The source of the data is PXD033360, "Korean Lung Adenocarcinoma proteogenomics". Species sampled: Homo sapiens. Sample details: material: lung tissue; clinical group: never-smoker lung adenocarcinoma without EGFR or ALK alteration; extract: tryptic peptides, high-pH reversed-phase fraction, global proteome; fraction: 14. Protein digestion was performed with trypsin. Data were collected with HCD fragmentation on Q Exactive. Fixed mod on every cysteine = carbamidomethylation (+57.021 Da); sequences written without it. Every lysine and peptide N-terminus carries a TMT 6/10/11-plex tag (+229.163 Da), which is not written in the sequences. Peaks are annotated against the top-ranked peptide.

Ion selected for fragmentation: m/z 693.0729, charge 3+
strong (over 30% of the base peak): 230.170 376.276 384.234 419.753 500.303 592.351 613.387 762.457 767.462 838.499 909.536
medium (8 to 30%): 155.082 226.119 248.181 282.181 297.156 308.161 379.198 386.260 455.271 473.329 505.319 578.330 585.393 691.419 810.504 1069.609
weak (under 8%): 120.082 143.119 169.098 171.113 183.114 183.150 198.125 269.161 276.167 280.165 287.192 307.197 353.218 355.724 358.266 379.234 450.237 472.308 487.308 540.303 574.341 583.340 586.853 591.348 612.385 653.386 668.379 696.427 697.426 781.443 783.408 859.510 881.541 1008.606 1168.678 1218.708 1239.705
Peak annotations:
mz,ion
143.119,int. AV-CO
155.082,int. PG
169.098,int. PA
171.113,int. AV
226.119,int. PGA
230.170,intact tag
282.181,int. LPA
287.192,b1
297.156,int. PGAA
308.161,int. D[-18.0106]LP
358.266,a2
376.276,y1
379.198,int. D[-18.0106]LPA
386.260,b2
472.308,a3
487.308,y2-H2O
500.303,b3
505.319,y2
574.341,y3-H2O
585.393,a4
592.351,y3
613.387,b4
691.419,y4
762.457,y5
767.462,b6
810.504,a7
838.499,b7
859.510,y6
881.541,a8
909.536,b8
1008.606,b9
1069.609,y8
1168.678,y9
1218.708,b11
1239.705,y10
Rank 1: GVNLPGAAVD[-18.0106]LPAVSEK
Confidence in the match: probable
Mass error: -0.8 ppm; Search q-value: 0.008; Stretches of unproven order: P5-G6, D10-L11